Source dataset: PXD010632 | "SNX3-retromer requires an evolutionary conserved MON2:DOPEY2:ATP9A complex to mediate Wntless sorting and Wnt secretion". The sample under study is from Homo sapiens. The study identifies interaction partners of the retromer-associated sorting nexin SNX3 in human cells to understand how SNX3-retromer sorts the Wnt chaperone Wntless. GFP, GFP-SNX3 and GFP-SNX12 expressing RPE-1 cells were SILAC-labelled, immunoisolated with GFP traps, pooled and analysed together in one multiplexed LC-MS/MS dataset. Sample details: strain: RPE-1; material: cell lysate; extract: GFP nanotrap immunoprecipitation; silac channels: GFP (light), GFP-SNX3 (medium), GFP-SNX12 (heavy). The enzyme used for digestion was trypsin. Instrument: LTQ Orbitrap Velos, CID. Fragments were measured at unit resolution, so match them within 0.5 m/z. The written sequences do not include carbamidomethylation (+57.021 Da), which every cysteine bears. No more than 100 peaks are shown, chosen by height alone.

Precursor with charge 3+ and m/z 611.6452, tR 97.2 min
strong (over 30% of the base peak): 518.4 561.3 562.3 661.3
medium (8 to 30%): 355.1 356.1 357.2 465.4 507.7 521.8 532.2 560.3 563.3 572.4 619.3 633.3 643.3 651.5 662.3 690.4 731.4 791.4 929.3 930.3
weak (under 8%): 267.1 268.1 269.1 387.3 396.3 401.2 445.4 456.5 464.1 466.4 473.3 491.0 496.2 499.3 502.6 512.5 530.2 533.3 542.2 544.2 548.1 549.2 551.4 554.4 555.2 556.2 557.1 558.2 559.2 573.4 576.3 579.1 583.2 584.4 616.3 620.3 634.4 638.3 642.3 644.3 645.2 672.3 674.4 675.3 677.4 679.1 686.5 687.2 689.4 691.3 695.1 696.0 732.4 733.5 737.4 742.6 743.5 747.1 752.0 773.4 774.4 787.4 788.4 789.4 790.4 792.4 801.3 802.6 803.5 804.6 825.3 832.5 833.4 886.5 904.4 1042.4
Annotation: 465.4 = b8^2, 507.7 = y9-H2O^2, 521.8 = b9^2, 532.2 = y4, 533.3 = y4 isotope, 572.4 = b10^2, 619.3 = y5, 638.3 = b6, 651.5 = b12^2, 672.3 = y6-H2O, 690.4 = y6, 691.3 = y6 isotope, 791.4 = y7, 792.4 = y7 isotope, 801.3 = b7, 904.4 = y8, 929.3 = b8, 930.3 = b8 isotope, 1042.4 = b9
Proposed sequence: SGHIQDYQITASSIFR[Label:13C(6)15N(4)]
Est. probability: 99%
Modified residues: a heavy SILAC label on R16 | Formula: C74[13C]6H123N19[15N]4O26 | Theoretical neutral mass: 1831.9092 Da | Precursor error: +2.5 ppm | Protein: EGF-like repeat and discoidin I-like domain-containing protein 3 (EDIL3, O43854) | Location: 327-342 | Residues the ladder does not order: S1-D6, S13-R16